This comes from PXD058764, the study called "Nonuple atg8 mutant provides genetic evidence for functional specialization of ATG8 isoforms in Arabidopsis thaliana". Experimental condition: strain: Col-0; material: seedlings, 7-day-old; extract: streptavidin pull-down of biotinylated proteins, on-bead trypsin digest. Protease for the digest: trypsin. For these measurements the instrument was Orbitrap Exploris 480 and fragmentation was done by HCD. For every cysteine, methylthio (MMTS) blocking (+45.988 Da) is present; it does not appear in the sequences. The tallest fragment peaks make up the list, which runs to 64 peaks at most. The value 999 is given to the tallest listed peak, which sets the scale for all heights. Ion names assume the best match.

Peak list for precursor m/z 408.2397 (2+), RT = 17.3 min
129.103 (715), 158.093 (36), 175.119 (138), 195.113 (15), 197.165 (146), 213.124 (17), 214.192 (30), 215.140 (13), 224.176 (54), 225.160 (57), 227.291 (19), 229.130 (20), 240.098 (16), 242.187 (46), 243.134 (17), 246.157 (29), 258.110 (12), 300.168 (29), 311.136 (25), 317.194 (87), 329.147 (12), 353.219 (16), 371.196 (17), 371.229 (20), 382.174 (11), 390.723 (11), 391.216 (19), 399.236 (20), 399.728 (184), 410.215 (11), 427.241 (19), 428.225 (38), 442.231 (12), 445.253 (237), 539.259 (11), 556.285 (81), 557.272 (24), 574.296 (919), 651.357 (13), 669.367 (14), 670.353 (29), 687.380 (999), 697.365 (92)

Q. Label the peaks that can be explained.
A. y1+ at 175.12, y2+ at 246.16, y3+ at 317.19, y4+ at 445.25, y5+ at 574.30, y6+ at 687.38, b2+ at 242.19, b3+ at 371.23, y1-NH3+ at 158.09, y2-NH3+ at 229.13, y3-NH3+ at 300.17, y4-H2O+ at 427.24, y4-NH3+ at 428.23, y5-H2O+ at 556.29, y5-NH3+ at 557.27, y6-H2O+ at 669.37, y6-NH3+ at 670.35, b2-H2O+ at 224.18, b2-NH3+ at 225.16, b3-H2O+ at 353.22, a2+ at 214.19, prec-H2O++ at 399.24, prec-NH3++ at 399.73, int. LE-CO at 215.14, int. EQ-H2O at 240.10, int. LE at 243.13, int. EQ at 258.11, int. EQA-H2O at 311.14, int. EQA at 329.15, int. LEQ at 371.20, int. LEQA at 442.23

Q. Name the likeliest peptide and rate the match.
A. {"KLEQAAR": "very strong, 99%"}

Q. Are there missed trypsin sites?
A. 1, after K1.

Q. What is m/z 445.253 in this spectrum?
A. Ion: y4+. m/z: 445.253. Corresponds to the last 4 residues (QAAR), charge 1+.